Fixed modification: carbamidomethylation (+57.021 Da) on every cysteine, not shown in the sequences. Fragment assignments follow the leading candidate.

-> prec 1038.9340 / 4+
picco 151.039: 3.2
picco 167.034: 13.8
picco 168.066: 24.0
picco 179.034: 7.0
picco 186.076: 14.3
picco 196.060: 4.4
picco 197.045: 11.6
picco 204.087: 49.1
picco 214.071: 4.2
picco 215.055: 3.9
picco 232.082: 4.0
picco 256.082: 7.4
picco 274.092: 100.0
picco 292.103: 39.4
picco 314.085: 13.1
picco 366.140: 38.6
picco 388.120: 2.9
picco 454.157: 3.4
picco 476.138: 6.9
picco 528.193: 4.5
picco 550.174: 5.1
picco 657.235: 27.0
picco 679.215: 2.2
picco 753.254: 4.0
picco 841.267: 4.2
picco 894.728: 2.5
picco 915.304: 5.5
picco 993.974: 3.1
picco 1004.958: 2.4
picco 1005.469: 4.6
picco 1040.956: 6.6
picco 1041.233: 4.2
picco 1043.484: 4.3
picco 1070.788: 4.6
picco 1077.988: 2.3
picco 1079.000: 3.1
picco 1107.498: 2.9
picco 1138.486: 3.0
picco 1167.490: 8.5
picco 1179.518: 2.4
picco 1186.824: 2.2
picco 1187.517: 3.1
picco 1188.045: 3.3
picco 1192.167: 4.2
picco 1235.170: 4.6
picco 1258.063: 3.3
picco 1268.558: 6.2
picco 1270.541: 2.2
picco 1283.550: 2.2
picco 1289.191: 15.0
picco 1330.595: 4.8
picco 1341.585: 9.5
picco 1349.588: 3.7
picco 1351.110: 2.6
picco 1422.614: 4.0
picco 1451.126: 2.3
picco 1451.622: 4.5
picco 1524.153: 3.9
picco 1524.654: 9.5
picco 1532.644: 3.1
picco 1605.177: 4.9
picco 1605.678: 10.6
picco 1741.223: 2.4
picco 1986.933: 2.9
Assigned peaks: none made
Best candidate: not identified
Precursor neutral mass: 4151.707 Da

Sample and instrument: The material is from Homo sapiens. Proteins were digested with trypsin. Measured on Orbitrap Fusion.